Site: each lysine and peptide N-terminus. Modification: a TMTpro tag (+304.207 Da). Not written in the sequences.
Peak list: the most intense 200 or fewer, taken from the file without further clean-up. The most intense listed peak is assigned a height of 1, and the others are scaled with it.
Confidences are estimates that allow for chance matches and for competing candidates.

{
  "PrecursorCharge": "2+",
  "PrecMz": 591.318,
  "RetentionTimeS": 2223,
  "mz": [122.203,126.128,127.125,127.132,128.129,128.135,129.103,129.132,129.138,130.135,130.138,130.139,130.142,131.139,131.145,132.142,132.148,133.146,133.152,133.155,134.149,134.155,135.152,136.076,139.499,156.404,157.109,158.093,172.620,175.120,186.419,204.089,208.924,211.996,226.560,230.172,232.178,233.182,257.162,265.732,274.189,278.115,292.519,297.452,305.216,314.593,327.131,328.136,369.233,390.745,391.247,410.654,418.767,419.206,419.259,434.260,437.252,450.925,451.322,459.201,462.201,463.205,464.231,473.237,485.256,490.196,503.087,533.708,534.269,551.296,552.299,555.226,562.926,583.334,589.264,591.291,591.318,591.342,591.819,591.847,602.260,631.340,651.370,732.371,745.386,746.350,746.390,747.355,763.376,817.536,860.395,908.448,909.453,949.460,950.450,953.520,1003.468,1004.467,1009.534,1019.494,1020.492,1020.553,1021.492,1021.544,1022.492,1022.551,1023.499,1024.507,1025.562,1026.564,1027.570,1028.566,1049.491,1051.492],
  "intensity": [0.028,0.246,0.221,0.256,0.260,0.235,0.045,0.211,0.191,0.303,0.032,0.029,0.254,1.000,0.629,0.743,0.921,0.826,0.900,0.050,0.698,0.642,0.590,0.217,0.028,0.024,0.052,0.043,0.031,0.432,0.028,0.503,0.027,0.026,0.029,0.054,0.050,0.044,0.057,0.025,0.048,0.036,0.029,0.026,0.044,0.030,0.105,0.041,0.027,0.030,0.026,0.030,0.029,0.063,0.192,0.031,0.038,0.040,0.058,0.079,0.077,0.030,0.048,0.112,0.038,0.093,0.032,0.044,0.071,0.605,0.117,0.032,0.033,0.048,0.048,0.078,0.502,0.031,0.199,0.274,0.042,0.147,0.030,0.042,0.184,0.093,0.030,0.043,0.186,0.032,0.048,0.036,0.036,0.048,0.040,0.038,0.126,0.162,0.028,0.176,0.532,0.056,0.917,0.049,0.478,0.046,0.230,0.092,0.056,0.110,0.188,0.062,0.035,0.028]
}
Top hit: NPDNYVR [0.99]
Mods: only the fixed ones | Elemental formula: C45[13C]7H81N13[15N]2O16 | Monoisotopic mass: 1180.6161 Da | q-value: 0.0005 | Measured neutral mass: 1180.621 Da | Stretches of unproven order: P2-D3
Ions assigned:
reporter ion: 126.128
reporter ion: 127.125
reporter ion: 127.132
reporter ion: 128.129
reporter ion: 128.135
reporter ion: 129.132
reporter ion: 129.138
reporter ion: 130.135
reporter ion: 130.138
reporter ion: 130.139
reporter ion: 130.142
reporter ion: 131.139
reporter ion: 131.145
reporter ion: 132.142
reporter ion: 132.148
reporter ion: 133.146
reporter ion: 133.152
reporter ion: 133.155
reporter ion: 134.149
reporter ion: 134.155
reporter ion: 135.152
Imm-Y: 136.076
y1-H2O: 157.109
y1-NH3: 158.093
y1: 175.120
y2-NH3: 257.162
y2: 274.189
tag ion: 305.216
PDN internal: 327.131
PDN internal M+1: 328.136
b1: 419.259
y3: 437.252
PDNY internal: 490.196
y4-NH3: 534.269
y4: 551.296
y4 M+1: 552.299
PDNYV internal: 589.264
p++: 591.318
p++ M+1: 591.819
b3: 631.340
b4: 745.386
y6-NH3: 746.350
b4 M+1: 746.390
y6-NH3 M+1: 747.355
y6: 763.376
b5: 908.448
b5 M+1: 909.453

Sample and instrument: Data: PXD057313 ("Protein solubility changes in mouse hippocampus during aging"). Organism(s): Mus musculus. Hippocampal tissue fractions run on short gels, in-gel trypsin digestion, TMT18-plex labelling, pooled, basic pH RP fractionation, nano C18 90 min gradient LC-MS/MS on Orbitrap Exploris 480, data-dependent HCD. The sample: run type: fraction series; material: hippocampus; fraction: 27. For digestion, trypsin was used. Instrument = Orbitrap Exploris 480; fragmentation = HCD.